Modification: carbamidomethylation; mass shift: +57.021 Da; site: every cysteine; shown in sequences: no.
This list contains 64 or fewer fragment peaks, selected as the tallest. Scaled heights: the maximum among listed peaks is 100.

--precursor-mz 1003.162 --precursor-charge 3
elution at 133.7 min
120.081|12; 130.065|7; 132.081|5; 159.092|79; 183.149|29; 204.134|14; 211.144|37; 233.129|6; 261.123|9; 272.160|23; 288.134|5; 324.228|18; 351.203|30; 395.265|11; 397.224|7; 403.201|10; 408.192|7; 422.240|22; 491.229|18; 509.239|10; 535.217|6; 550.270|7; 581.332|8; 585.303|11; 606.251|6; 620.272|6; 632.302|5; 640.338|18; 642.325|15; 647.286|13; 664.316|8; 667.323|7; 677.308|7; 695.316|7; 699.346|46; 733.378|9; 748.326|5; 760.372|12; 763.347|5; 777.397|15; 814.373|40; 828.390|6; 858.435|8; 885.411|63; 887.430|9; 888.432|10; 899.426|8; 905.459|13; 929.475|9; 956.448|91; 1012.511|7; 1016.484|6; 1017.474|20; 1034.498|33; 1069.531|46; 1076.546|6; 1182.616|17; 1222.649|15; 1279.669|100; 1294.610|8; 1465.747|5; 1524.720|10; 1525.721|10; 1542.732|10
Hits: not identified

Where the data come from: The origin of the sample is Homo sapiens. Conditions of this sample: material: recombinant DNMT3A1 (1-427) in complex with H3Kc36me2 nucleosomes; treatment: EDC/sulfo-NHS cross-linking; extract: gel bands above DNMT3A1 1-427, tryptic digest. Proteolysis: trypsin. Mass spectrometer: Orbitrap Fusion Lumos.